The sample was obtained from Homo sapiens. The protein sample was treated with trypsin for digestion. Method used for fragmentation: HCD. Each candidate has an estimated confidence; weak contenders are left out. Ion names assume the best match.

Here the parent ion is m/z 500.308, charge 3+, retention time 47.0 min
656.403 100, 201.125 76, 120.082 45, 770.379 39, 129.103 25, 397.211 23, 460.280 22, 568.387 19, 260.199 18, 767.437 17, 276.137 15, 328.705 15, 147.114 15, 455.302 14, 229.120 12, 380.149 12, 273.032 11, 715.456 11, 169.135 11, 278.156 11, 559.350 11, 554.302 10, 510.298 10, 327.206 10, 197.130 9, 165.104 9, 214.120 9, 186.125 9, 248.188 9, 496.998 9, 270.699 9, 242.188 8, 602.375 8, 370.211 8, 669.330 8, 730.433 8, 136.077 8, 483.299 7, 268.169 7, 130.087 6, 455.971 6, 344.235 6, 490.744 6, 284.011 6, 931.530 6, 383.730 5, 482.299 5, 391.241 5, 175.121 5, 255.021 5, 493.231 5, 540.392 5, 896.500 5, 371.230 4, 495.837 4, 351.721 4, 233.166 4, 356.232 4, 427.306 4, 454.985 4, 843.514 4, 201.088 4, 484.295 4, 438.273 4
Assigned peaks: y1+ +K (147.114); y2+ +L (260.199); y4+ +AE (460.280); y5+ +V (559.350); y6+ +P (656.403); y6++ (328.705); y8+ +FQ (931.530); y1-H2O+ (129.103); y1-NH3+ (130.087); y2-H2O+ (242.188); y3-H2O+ (371.230); y7-NH3+ (767.437); y7-H2O++ (383.730); internal PVA (268.169); internal PVAE (397.211); internal PVAEL (510.298); immonium F (120.082)
Best candidate: KRALVFQPVAELK [fairly high]
Molecular formula: C70H119N19O17 | Calculated monoisotopic mass: 1497.9031 Da | Source protein: ATP-dependent 6-phosphofructokinase, muscle type (PFKM, P08237) | Location: 715-727 | Protein's organism: Homo sapiens | Neutral mass: 1497.902 Da